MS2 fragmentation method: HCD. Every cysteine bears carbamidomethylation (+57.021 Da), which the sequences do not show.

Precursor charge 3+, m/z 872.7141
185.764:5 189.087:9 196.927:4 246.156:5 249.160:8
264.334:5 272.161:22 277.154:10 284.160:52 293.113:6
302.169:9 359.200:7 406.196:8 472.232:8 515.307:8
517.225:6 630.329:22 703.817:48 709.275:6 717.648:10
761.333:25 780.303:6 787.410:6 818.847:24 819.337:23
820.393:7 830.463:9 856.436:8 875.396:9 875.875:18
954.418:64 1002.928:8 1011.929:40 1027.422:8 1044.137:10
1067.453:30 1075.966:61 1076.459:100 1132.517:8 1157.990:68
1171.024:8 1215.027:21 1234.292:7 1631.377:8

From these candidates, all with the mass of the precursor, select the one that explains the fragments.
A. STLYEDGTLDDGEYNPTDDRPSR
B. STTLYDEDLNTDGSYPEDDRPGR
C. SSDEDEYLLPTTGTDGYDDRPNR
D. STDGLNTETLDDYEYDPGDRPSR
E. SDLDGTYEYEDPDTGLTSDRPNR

Result: A, STLYEDGTLDDGEYNPTDDRPSR.

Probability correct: 99%
Assignments: b2 = 189.087, int LY-28 = 249.160, int GTL = 272.161, int LY = 277.154, b3-18 = 284.160, int YE = 293.113, b3 = 302.169, y3 = 359.200, int LYE = 406.196, y8^2 = 472.232, y4 = 515.307, y5 = 630.329, y12^2 = 703.817, y13^2 = 761.333, y14^2 = 818.847, y15^2 = 875.396, y17^2 = 954.418, y18-18^2 = 1002.928, y18^2 = 1011.929, y19-18^2 = 1067.453, y19^2 = 1076.459, y20^2 = 1157.990